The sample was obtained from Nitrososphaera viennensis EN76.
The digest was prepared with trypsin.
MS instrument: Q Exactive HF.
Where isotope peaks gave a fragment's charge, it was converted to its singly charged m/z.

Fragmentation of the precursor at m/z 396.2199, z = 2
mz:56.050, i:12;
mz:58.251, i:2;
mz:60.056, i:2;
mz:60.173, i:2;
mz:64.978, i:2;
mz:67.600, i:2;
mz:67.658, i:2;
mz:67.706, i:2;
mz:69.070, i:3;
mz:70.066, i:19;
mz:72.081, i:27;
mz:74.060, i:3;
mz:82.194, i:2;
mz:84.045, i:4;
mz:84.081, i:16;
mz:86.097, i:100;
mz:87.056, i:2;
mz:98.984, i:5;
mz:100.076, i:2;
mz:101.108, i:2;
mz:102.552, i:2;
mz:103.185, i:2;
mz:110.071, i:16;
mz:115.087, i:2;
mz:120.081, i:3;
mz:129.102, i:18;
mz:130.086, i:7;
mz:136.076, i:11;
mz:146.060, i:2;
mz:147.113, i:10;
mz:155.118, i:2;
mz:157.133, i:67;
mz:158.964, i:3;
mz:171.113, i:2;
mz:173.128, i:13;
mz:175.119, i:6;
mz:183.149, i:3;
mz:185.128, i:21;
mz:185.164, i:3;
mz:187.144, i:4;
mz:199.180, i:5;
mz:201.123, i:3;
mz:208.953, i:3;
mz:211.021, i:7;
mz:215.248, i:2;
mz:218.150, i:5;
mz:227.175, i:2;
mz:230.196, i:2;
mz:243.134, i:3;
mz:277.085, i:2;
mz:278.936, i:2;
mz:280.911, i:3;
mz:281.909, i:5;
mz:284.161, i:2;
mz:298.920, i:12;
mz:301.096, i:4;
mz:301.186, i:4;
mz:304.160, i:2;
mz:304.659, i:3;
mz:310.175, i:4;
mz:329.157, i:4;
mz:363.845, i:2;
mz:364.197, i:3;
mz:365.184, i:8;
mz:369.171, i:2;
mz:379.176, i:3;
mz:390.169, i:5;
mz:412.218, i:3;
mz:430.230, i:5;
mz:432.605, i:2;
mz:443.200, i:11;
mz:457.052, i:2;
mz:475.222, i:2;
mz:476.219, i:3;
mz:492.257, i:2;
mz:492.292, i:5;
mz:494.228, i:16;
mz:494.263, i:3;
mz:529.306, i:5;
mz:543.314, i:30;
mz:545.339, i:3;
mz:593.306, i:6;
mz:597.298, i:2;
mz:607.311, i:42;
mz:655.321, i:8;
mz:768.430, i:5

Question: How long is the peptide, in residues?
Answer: 7 residues in total.

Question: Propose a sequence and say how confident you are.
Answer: ALLEM[+15.9949]AK (confidence 0.99)

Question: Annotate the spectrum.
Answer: 84.05: immonium E-H2O; 84.08: immonium K-NH3; 86.10: immonium L/I; 101.11: immonium K; 129.10: y1-H2O+; 130.09: y1-NH3+; 147.11: y1+; 157.13: a2+; 185.13: b2+; 199.18: int. LL-CO; 201.12: y2-NH3+; 218.15: y2+; 227.18: int. LL; 243.13: int. LE; 277.09: int. EM[+15.9949]; 301.19: y3-CH4SO+; 304.16: y5++; 365.18: y3+; 390.17: int. LEM[+15.9949]; 430.23: y4-CH4SO+; 476.22: y4-H2O+; 494.23: y4+; 543.31: y5-CH4SO+; 607.31: y5+

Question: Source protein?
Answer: Signal recognition particle 54 kDa protein (srp54, A0A060HKW9), residues 317 to 323.

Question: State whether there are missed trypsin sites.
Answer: No.